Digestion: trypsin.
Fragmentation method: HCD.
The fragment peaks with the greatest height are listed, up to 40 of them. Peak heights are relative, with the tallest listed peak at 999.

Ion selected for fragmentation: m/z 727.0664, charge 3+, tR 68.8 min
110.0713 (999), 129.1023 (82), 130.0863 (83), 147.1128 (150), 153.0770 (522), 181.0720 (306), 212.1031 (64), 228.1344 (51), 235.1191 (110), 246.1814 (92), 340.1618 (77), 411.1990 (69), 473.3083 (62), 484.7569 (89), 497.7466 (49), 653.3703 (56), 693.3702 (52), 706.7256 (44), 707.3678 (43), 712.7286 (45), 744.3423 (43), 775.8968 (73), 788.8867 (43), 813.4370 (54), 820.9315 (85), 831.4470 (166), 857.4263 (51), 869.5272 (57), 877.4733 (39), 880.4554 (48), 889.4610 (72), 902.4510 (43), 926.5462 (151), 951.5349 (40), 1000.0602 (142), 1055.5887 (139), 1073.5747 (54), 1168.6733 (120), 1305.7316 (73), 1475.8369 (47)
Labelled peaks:
m/z 147.11: y1 +K
m/z 246.18: y2 +V
m/z 473.31: y4 +NL
m/z 869.53: y7 +PWL
m/z 926.55: y8 +G
m/z 1055.59: y9 +E
m/z 1168.67: y10 +L
m/z 1305.73: y11 +H
m/z 653.37: y11++
m/z 1475.84: y13 +GL
m/z 951.53: y17++
m/z 1000.06: y18++ +P
m/z 181.07: b1 +[+43.0058]-H
m/z 129.10: y1-H2O
m/z 130.09: y1-NH3
m/z 744.34: b7-NH3
m/z 857.43: b8-NH3
m/z 497.75: b9-NH3++
m/z 788.89: b14-NH3++
m/z 902.45: b16-NH3++
m/z 153.08: a1
m/z 212.10: PN internal
m/z 228.13: LN internal
m/z 340.16: PNQ internal
m/z 411.20: PNQA internal
m/z 110.07: imm H
Proposed peptide: [+43.0058]-HPNQALGLHLEGPWLNLVK [moderate, 70%] / [+43.0058]-HPNQALGLHLEGPWLNIVK [very low, 20%]